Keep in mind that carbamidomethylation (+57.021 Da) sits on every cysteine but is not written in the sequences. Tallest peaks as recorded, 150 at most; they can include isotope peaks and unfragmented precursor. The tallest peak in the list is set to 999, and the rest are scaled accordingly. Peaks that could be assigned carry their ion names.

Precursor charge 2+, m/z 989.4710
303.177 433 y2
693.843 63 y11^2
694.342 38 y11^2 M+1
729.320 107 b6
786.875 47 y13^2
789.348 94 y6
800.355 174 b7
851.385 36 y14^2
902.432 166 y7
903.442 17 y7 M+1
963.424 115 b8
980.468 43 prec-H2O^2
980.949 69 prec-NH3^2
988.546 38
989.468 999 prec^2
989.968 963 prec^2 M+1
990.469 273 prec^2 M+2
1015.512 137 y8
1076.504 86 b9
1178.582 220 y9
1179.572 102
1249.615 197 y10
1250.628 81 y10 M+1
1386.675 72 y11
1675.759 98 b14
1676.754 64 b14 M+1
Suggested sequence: LYEGEHAYILQNEDQR (prob. 99%)
PTMs: none
Calculated mass: 1976.9228 Da
Matched intensity: 97%
Bonds covered: 9 of 15
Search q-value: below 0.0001
Source protein: Glycerol-3-phosphate dehydrogenase (glpD, Q88NY0)
Species: Pseudomonas putida
Order taken from the database: L1-Y2, G4-E5, Q11-D14, Q15-R16

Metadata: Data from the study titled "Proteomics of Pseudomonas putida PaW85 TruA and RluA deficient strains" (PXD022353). organism=Pseudomonas putida KT2440. Sample conditions: strain: PaW85 (KT2440 isogenic); material: whole cells; genotype: wild type; medium: M9 glucose + casamino acids; time: mid-log phase. Enzymatic digestion was performed using trypsin. Mass spectrometer used: LTQ Orbitrap XL.